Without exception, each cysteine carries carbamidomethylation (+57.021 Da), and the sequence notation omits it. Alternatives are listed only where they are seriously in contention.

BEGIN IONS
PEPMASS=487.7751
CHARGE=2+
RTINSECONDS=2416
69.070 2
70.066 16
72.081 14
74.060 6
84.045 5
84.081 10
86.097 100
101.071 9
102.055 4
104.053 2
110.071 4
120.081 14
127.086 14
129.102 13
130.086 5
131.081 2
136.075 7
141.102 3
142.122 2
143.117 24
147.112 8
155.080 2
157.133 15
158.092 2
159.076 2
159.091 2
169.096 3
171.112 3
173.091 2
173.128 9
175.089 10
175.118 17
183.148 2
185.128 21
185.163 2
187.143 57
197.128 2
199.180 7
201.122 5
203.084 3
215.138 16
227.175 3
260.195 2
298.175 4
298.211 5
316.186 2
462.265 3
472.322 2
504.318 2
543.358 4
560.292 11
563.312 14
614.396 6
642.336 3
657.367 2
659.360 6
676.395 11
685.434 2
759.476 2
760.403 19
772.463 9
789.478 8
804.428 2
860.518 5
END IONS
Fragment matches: 175.12 = y1 +R, 560.29 = y5, 659.36 = y6 +V, 760.40 = y7 +T, 215.14 = b2 +TI, 316.19 = b3 +T, 158.09 = y1-NH3, 642.34 = y6-NH3, 197.13 = b2-H2O, 298.18 = b3-H2O, 74.06 = a1, 187.14 = a2, 143.12 = int VA-CO, 171.11 = int VA, 173.13 = int TV-CO, 201.12 = int TV, 72.08 = Imm-V, 86.10 = Imm-L/I, 159.09 = Imm-W
Putative peptide: TITVAGWAR
Confidence: high, 98%
Chemical formula: C44H71N13O12
Cleavages seen: 4 of 8
Protein: Asparagine--tRNA ligase (PTTT1_LOCUS1633, A0A8J9X0Q3)
Residues: 24-32
Order taken from the database: T1-I2, A5-A8
Probable co-eluting peptide: IALLTSTVR [z=2] - 185.13 = b2, 298.21 = b3, 462.27 = y4, 563.31 = y5, 676.40 = y6, 789.48 = y7, 860.52 = y8

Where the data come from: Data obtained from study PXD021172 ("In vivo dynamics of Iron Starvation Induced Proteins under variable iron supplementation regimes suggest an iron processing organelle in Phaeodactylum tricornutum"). The biological material was derived from Phaeodactylum tricornutum. Sample conditions: material: cells. Digestion was done with trypsin. MS/MS acquired on Q Exactive Plus.